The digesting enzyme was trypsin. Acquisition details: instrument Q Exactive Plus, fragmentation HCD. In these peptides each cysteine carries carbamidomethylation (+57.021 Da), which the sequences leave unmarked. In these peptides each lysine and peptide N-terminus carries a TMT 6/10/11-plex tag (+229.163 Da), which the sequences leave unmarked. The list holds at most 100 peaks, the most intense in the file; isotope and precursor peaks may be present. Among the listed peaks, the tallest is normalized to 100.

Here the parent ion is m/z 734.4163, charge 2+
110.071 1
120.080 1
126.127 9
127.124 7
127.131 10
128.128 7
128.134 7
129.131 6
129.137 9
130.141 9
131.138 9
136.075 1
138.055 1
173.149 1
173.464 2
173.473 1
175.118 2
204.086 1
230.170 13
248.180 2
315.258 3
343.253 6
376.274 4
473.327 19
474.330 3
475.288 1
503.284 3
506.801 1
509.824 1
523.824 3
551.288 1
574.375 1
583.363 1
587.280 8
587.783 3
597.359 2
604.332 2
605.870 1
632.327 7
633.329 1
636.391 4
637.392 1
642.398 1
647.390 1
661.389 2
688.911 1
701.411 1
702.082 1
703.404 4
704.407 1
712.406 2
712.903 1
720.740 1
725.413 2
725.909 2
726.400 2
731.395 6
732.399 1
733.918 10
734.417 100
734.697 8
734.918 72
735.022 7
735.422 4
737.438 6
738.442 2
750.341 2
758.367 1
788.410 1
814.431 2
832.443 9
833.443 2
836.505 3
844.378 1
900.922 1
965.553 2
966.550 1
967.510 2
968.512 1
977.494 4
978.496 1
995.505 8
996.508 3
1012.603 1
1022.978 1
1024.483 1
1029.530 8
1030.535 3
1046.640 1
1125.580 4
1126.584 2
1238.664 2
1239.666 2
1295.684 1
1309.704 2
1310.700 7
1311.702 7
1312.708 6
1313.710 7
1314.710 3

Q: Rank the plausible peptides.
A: LCEVTYPK
P(correct): 0.99

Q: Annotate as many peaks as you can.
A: prec 2+ at 734.417, prec 2+ isotope at 734.918, y2 at 473.327, intact tag at 230.170, reporter at 127.131, reporter at 131.138, reporter at 129.137, reporter at 130.141, b5 at 832.443, reporter at 126.127, b6 at 995.505, reporter at 128.128, reporter at 127.124, reporter at 128.134, b3 at 632.327, b4 at 731.395, y4 at 737.438, reporter at 129.131, b1 at 343.253, y7 at 1125.580, y3 at 636.391, y1 at 376.274, a4 at 703.404, b6-H2O at 977.494, prec 2+ 2nd isotope at 735.422, y5 at 836.505, b6 isotope at 996.508, a1 at 315.258, b2 at 503.284, y2 isotope at 474.330, prec-H2O 2+ at 725.413, y7 isotope at 1126.584, y6 at 965.553, b5-H2O at 814.431, a6 at 967.510, b5 isotope at 833.443, prec-H2O 2+ isotope at 725.909, a3 at 604.332, y4 isotope at 738.442, b4 isotope at 732.399, b3 isotope at 633.329, b6-H2O isotope at 978.496, imm Y at 136.075, a4 isotope at 704.407, y3 isotope at 637.392, y6 isotope at 966.550, a2 at 475.288, a6 isotope at 968.512